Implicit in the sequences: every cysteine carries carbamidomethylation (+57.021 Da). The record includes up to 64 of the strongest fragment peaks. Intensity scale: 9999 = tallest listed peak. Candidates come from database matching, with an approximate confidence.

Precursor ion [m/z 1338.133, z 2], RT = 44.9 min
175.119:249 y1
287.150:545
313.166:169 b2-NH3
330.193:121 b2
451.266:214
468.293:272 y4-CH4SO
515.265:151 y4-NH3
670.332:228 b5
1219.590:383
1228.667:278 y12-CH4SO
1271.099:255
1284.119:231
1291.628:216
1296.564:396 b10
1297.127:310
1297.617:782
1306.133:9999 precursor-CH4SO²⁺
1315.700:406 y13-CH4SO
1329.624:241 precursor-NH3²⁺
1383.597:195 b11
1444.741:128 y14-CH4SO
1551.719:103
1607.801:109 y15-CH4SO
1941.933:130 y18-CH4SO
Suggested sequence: [+26.0157]-FRPNEGNYYESPVATASAYPLM[+15.9949]R (35%)
Observed mass: 2674.251 Da

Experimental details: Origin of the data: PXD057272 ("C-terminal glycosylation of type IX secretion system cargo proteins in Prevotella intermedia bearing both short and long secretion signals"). The sample is from Prevotella intermedia ATCC 25611 = DSM 20706. Recorded for this sample: strain: ATCC 25611; medium: brain-heart infusion and tryptic soy broth with hemin, vitamin K and cysteine; time: 24 h growth. Peptides were generated by digestion with trypsin. Data were collected on Orbitrap Fusion Lumos.